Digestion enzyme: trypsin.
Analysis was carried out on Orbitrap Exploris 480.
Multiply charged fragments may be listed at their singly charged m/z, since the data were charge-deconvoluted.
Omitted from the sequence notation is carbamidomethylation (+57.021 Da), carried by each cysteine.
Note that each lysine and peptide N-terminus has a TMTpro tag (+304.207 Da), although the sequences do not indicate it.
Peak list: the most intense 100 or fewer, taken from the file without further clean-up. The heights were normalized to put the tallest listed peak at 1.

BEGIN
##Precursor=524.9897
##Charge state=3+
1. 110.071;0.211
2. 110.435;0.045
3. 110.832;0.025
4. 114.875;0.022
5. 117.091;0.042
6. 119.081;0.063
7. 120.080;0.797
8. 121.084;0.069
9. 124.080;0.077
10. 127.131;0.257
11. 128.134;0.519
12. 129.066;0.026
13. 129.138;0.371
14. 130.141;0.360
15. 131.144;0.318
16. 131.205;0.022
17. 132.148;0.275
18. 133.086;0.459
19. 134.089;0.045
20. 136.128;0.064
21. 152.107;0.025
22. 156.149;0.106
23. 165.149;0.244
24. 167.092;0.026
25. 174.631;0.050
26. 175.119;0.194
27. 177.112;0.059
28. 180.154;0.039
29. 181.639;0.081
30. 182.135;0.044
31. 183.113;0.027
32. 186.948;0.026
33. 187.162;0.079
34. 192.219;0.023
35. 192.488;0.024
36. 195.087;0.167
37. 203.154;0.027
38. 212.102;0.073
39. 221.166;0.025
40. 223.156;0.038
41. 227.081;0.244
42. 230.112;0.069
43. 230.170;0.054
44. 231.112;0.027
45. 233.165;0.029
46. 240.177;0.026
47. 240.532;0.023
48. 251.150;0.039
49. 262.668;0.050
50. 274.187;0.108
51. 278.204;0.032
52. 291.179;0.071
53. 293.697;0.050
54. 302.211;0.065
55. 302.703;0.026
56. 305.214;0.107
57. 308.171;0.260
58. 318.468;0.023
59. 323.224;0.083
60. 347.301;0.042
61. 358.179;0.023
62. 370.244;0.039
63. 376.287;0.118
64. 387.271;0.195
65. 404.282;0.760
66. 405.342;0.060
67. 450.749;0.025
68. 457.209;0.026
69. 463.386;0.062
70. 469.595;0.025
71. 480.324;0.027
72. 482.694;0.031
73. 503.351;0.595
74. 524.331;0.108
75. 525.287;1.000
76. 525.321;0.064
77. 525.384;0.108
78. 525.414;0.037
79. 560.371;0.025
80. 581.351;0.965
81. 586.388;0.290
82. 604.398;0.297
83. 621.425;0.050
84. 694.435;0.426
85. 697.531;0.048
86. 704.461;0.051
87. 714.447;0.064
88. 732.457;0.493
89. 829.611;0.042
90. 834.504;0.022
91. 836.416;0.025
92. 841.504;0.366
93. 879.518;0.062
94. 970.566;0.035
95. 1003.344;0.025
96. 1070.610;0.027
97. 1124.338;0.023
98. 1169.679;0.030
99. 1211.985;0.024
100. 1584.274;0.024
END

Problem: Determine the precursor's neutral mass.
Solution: In daltons, 1571.947, from (m/z − 1.00728) × 3.

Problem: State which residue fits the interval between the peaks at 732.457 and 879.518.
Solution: Subtraction gives 147.061, which matches the residue mass of phenylalanine (F) (147.068).

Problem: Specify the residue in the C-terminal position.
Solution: The residue is arginine (R).

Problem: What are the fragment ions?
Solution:
110.071,imm H
120.080,imm F
121.084,imm F M+1
127.131,tag reporter
128.134,tag reporter
129.138,tag reporter
130.141,tag reporter
131.144,tag reporter
132.148,tag reporter
167.092,internal GH-CO
175.119,y(1)
195.087,internal GH
212.102,internal TQ-H2O
223.156,internal HI-CO
230.112,internal TQ
251.150,internal HI
262.668,y(4)++
274.187,y(2)
291.179,y(5)++
305.214,cleaved tag
308.171,internal LGH
370.244,y(3)-NH3
376.287,a(1)
387.271,y(3)
404.282,b(1)
503.351,b(2)
581.351,y(5)
586.388,b(3)-H2O
604.398,b(3)
694.435,y(6)
704.461,a(4)
714.447,b(4)-H2O
732.457,b(4)
841.504,y(7)
879.518,b(5)
1070.610,y(9)
1169.679,y(10)

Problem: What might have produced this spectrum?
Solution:
#1 VVTQFLGHIVR: 0.99

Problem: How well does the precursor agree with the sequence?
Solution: Taking 524.9897 as the calculated m/z, the error equals 0.0 ppm.

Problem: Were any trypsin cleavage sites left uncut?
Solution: The peptide contains none.